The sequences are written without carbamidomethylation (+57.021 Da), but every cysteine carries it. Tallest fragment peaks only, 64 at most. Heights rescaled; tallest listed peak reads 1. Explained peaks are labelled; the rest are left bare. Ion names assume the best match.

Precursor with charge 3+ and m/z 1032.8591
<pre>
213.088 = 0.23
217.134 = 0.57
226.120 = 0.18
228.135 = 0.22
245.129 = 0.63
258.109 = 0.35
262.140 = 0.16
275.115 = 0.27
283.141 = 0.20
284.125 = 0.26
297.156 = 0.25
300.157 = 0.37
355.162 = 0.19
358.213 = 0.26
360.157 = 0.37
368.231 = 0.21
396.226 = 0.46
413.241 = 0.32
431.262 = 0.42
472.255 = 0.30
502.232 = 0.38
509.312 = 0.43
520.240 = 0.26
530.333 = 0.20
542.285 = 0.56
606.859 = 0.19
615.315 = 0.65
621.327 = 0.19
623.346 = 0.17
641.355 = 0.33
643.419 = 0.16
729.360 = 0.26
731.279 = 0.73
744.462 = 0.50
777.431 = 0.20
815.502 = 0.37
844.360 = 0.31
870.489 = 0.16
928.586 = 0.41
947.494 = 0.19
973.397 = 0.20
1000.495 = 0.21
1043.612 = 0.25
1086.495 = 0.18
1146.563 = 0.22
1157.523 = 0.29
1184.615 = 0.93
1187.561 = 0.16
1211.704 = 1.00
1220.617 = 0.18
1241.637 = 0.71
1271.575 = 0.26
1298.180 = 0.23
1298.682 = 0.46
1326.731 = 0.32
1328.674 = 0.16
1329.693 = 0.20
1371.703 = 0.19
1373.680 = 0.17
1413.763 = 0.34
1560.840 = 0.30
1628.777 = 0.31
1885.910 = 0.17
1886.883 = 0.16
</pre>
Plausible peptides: no confident match
Neutral mass: 3095.555 Da

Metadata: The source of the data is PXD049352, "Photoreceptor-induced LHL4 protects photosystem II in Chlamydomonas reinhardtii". Species of origin: Chlamydomonas reinhardtii. Protease: trypsin. These spectra were measured on Orbitrap Exploris 480.